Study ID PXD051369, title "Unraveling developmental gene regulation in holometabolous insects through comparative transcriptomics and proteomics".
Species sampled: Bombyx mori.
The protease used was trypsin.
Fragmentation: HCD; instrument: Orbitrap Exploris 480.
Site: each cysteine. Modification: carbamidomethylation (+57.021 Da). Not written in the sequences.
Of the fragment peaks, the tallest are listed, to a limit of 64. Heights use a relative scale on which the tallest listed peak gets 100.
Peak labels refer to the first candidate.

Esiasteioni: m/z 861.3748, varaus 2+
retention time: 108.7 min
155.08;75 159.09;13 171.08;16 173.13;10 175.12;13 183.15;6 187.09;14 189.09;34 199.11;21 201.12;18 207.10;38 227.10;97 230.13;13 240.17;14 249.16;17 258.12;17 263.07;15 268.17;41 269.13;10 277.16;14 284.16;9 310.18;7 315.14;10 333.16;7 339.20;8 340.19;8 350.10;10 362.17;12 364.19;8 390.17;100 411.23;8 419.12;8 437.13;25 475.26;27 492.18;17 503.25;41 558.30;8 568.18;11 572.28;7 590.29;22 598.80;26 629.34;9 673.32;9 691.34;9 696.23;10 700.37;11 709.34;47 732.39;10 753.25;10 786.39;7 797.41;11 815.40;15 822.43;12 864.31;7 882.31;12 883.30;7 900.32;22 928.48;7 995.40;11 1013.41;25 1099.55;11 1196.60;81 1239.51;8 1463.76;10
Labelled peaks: 189.09 [y2-H2O]; 207.10 [y2]; 333.16 [internal-QGF]; 340.19 [internal-IPE]; 350.10 [internal-SM(+15.99)D]; 364.19 [internal-YLS]; 390.17 [internal-PEY]; 419.12 [b4-H2O]; 437.13 [b4]; 503.25 [internal-IPEY]; 568.18 [b5]; 590.29 [internal-PEYLS]; 691.34 [y6-H2O]; 696.23 [b6]; 709.34 [y6]; 753.25 [b7]; 822.43 [y7]; 882.31 [b8-H2O]; 883.30 [b8-NH3]; 900.32 [b8]; 995.40 [b9-H2O]; 1013.41 [b9]; 1239.51 [b11]
Peptide matches:
  SSM(+15.99)DMQGFIPEYLST, firm
Mods: oxidation on M3
Calculated mass: 1720.7324 Da
Backbone bonds with an ion: 8 of 14
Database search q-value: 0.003
Observed mass: 1720.735 Da
Cleavage: one end was not made by the enzyme
Order not shown by the fragments: S1-D4, P10-E11, Y12-L13, S14-T15